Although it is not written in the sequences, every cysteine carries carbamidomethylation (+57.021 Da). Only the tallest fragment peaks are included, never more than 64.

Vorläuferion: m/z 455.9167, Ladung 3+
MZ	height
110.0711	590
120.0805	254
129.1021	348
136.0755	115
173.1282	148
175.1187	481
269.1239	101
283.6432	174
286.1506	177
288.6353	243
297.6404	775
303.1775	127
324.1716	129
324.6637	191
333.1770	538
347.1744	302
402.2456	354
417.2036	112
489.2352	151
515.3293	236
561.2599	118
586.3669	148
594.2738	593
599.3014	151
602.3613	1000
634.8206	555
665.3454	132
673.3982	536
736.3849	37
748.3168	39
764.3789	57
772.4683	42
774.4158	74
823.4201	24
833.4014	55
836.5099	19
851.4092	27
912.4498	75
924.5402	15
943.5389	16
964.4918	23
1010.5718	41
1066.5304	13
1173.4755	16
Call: ERHGNVASLVQR, probability 99%
PTMs: none
Formula: C56H96N22O18
Mass error: +0.7 ppm
Share of listed intensity explained: 63%
Backbone bonds with an ion: 9 of 11
Organism: Homo sapiens
Neutral mass: 1364.728 Da
Residues whose order the peaks leave open: E1-R2, G4-N5
Fragment assignments: 110.0711 imm H, 175.1187 y1, 269.1239 b2-NH3, 286.1506 b2, 288.6353 b5-H2O++, 297.6404 b5++, 303.1775 y2, 347.1744 b6++, 402.2456 y3, 417.2036 b8-H2O++, 515.3293 y4, 594.2738 b5, 602.3613 y5, 673.3982 y6, 736.3849 a7, 764.3789 b7, 772.4683 y7, 823.4201 a8, 833.4014 b8-H2O, 851.4092 b8, 943.5389 y9, 964.4918 b9

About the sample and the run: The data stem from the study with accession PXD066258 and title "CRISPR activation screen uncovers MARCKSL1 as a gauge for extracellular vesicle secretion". Source organism: Homo sapiens. Digested with trypsin. The fragments were produced by HCD.